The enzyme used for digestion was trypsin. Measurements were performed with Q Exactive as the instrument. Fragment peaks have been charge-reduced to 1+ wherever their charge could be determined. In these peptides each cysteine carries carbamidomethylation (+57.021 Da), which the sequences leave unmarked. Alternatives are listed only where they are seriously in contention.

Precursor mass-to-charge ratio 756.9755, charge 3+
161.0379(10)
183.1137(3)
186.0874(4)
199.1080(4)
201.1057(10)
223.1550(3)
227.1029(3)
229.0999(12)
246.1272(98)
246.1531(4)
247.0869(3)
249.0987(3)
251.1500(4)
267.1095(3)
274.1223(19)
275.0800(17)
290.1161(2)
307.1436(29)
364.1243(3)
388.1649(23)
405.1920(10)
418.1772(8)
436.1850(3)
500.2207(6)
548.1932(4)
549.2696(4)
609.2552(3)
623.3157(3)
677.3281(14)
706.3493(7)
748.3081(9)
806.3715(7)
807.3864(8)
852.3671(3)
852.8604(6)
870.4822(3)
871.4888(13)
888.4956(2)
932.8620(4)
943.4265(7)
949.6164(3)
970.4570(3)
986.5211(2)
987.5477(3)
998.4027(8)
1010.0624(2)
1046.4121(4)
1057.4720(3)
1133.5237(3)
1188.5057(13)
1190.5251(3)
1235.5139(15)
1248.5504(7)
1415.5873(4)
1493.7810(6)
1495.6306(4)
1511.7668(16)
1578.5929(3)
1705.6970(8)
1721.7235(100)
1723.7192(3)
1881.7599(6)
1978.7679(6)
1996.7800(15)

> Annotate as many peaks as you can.
307.1436	y2
436.1850	y3
549.2696	y4
677.3281	y6
806.3715	y7
943.4265	y8
1057.4720	y9
1188.5057	y10
1495.6306	y13
1721.7235	y15
1881.7599	y16
998.4027	y17++
274.1223	b2
388.1649	b3
548.1932	b4
290.1161	y2-NH3
418.1772	y3-H2O
852.3671	y15-H2O++
852.8604	y15-NH3++
932.8620	y16-NH3++
1978.7679	y17-NH3
246.1272	a2
199.1080	internal-PE-CO
227.1029	internal-PE
247.0869	internal-NC-CO
249.0987	internal-HE-H2O
267.1095	internal-HE
275.0800	internal-NC

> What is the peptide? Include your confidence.
CINCPEGSYMNHEGALECK
Posterior probability: 99%
Close rivals: none close